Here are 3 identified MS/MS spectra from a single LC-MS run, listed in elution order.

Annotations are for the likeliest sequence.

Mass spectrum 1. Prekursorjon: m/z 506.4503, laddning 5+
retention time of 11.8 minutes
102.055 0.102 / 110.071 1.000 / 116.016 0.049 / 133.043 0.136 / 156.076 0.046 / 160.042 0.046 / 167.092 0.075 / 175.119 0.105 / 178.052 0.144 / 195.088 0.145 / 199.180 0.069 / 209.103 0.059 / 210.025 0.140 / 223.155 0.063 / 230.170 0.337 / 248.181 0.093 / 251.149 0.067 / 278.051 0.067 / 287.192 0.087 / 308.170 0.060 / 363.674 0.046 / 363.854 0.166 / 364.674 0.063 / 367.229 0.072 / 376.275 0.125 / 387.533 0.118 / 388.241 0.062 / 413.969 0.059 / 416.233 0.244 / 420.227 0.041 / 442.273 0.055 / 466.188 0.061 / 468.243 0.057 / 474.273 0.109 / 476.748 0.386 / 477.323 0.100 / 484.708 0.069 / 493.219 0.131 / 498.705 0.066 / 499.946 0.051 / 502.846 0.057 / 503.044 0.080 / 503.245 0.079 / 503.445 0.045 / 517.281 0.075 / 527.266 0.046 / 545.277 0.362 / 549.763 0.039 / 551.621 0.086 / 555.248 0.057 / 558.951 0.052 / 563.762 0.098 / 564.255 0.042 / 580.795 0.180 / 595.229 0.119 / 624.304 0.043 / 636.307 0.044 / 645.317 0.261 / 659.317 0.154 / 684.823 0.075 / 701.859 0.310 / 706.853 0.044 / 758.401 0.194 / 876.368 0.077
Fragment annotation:
Imm-H: 110.071
y5++: 476.748
b3+: 545.277
whole tag: 230.170
y9++: 701.859
y8++: 645.317
b2+: 416.233
y10++: 758.401
y7++: 580.795
y6+++: 363.854
b4+: 659.317
internal GH: 195.088
Imm-C(cam): 133.043
y4+: 595.229
y7+++: 387.533
y1+: 175.119
Imm-E: 102.055
b8++: 563.762
b1+: 287.192
y11+++: 551.621
prec-NH3^5: 503.044
prec-NH3^5 iso1: 503.245
b6+: 876.368
internal GH-CO: 167.092
b10++: 684.823
a3+: 517.281
internal HL: 251.149
b7-NH3++: 498.705
internal HL-CO: 223.155
a2+: 388.241
y3+: 466.188
internal GHL: 308.170
internal AH: 209.103
b8-NH3++: 555.248
prec-H2O^5: 502.846
y9+++: 468.243
b3-H2O+: 527.266
prec-NH3^5 iso2: 503.445
y8-H2O++: 636.307
Best candidate: [+229.1629]-GEENC[+57.0215]GHLIEAHK[+229.1629]EC[+57.0215]MR - 99%
Molecular formula: C98[13C]8H172N30[15N]2O33S3
Taxon: Gallus gallus

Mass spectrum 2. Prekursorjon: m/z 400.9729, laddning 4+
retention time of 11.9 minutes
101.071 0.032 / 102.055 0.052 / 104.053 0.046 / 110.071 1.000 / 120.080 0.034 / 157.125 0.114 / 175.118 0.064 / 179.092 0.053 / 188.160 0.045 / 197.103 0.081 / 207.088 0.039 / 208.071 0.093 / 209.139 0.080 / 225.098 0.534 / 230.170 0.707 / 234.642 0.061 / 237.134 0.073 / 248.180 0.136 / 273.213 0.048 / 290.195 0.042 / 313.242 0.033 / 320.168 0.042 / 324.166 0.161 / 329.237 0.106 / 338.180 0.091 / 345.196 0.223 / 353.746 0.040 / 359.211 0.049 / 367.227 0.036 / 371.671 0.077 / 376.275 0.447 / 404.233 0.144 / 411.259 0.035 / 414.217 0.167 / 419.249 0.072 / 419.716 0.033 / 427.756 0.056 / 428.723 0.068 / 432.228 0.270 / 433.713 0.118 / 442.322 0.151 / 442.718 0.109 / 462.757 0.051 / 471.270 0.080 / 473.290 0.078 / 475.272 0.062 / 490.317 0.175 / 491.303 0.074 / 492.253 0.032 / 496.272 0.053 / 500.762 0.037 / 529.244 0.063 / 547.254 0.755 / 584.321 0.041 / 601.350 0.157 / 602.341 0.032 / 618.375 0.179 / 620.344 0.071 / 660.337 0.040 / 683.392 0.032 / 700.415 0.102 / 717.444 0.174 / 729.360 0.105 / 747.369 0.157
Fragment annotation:
Imm-H: 110.071
b3+: 547.254
whole tag: 230.170
internal SH: 225.098
y1+: 376.275
b2+: 432.228
b1+: 345.196
y3+: 618.375
y2+: 490.317
y4+: 717.444
b2-H2O+: 414.217
internal SHV: 324.166
y3-NH3+: 601.350
b5+: 747.369
a2+: 404.233
b6-H2O++: 433.713
b6++: 442.718
b5-H2O+: 729.360
y4-NH3+: 700.415
internal LSH: 338.180
internal SH-CO: 197.103
internal HV-CO: 209.139
y6++: 471.270
y2-NH3+: 473.290
internal HV: 237.134
b3-H2O+: 529.244
y5++: 427.756
y6-NH3++: 462.757
b4+: 660.337
internal SH-H2O: 207.088
Imm-Q: 101.071
b7++: 492.253
Best candidate: [+229.1629]-DSDLSHVQNK[+229.1629] - 99%
Molecular formula: C62[13C]8H115N17[15N]2O23

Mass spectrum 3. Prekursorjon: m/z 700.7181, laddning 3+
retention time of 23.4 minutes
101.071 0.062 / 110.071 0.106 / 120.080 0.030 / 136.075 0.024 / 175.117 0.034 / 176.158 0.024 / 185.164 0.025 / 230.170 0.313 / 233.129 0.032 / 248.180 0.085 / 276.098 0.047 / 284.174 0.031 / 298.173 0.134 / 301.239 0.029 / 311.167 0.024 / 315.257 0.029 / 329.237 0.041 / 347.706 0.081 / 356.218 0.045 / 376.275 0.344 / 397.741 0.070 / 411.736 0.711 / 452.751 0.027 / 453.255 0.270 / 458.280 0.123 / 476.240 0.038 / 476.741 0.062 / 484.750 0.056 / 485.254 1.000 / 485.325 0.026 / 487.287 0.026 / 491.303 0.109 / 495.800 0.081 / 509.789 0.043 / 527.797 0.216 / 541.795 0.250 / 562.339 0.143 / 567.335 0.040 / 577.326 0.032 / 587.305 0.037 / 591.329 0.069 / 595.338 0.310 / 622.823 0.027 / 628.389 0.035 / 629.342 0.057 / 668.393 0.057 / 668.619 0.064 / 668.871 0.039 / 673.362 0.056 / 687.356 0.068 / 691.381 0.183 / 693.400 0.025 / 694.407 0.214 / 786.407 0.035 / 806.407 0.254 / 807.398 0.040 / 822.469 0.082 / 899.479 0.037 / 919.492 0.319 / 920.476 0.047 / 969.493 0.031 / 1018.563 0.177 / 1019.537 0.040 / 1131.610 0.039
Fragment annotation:
b6++: 485.254
b5++: 411.736
y1+: 376.275
y6+: 919.492
whole tag: 230.170
b3+: 595.338
y5+: 806.407
b7++: 541.795
b4+: 694.407
y4+: 691.381
y7+: 1018.563
y3+: 562.339
b3++: 298.173
b2+: 458.280
y2+: 491.303
Imm-H: 110.071
b5+: 822.469
b4++: 347.706
b8++: 591.329
Imm-Q: 101.071
b6-NH3++: 476.741
internal QM[+15.9949]: 276.098
b1+: 329.237
b3-H2O+: 577.326
b6+: 969.493
a1+: 301.239
Best candidate: [+229.1629]-VEHVQM[+15.9949]IVLDEADK[+229.1629] - 99%
Molecular formula: C86[13C]8H156N20[15N]2O29S
Taxon: Gallus gallus

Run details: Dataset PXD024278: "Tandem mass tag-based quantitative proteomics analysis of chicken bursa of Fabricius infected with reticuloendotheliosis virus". The sample comes from Gallus gallus. Sample conditions: strain: specific-pathogen-free chicken; material: bursa of Fabricius; fraction: 5. The enzyme used for digestion was trypsin. Instrument and fragmentation method: Q Exactive Plus, HCD.